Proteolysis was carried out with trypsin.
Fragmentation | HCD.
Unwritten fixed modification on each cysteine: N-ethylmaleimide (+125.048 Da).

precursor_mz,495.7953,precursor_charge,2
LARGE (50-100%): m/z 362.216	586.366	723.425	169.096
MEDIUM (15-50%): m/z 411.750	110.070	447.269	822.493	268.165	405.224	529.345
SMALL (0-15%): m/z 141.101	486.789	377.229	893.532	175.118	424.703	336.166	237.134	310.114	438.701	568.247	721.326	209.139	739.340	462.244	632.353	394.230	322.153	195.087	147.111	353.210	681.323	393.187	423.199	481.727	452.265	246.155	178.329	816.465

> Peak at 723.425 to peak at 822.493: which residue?
Gap: 99.068 | Match: valine (V) | Residue mass: 99.068

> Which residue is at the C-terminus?
That is arginine (R).

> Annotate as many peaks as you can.
110.070 [immonium H], 141.101 [a2], 169.096 [b2], 175.118 [y1], 195.087 [int. HG], 209.139 [int. VH-CO], 237.134 [int. VH], 246.155 [y2], 268.165 [b3], 362.216 [y7++], 377.229 [a4], 405.224 [b4], 411.750 [y8++], 447.269 [y9++], 462.244 [b5], 486.789 [precursor-H2O++], 529.345 [y5], 586.366 [y6], 632.353 [b7], 723.425 [y7], 816.465 [b9], 822.493 [y8], 893.532 [y9]

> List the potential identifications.
PAVHGGILAR [0.99]

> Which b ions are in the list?
b2, b3, b4, b5, b7 and b9.

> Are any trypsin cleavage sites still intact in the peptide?
Zero.